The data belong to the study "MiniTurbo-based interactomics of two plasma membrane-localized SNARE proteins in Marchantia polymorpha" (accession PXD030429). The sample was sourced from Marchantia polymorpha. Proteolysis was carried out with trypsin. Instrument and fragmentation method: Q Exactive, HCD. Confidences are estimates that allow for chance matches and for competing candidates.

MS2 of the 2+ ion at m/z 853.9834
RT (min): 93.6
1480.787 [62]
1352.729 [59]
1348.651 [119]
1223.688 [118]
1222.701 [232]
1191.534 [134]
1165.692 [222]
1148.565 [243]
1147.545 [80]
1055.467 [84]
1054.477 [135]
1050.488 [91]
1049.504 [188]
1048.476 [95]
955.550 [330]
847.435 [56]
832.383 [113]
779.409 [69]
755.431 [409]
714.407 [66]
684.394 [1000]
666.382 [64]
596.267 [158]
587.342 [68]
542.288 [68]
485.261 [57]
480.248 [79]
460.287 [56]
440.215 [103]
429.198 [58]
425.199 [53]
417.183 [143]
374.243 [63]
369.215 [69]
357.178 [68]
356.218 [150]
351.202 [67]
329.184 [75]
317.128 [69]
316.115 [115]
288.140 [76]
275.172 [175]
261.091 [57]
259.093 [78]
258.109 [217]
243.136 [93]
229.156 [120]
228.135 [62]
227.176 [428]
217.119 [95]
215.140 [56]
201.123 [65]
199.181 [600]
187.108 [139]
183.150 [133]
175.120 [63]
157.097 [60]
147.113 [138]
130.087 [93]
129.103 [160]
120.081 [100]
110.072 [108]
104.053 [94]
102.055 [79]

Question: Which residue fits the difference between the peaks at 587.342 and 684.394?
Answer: Delta = 97.052; match: proline (P) (residue mass 97.053).

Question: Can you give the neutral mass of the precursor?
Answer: Neutral mass = 2 × (m/z − 1.00728) = 1705.952 Da.

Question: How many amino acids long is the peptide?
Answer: 16 residues in total.

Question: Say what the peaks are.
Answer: {"147.113": "y1+", "587.342": "y5+", "684.394": "y6+", "755.431": "y7+", "955.550": "y9+", "1165.692": "y11+", "1222.701": "y12+", "1480.787": "y14+", "227.176": "b2+", "356.218": "b3+", "485.261": "b4+", "542.288": "b5+", "129.103": "y1-H2O+", "130.087": "y1-NH3+", "666.382": "y6-H2O+", "199.181": "a2+", "201.123": "internal TV", "215.140": "internal IT", "243.136": "internal IE", "259.093": "internal EE", "316.115": "internal EEG", "369.215": "internal GPIT", "429.198": "internal IEEG", "102.055": "immonium E"}

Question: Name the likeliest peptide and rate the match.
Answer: IIEEGPITVAPPETIK
Probability: 0.99

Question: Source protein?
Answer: Uncharacterized protein (AXG93_399s1250, A0A176WL04), residues 299 to 314.

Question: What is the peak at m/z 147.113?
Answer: mz=147.113; ion=y1+; description=the last residue (K), charge 1+

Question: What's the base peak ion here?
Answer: The ion y6+ gives the peak at m/z 684.394; it corresponds to the last 6 residues (PPETIK), charge 1+.

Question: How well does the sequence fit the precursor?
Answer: Error in ppm: +1.2 (calculated m/z 853.9824).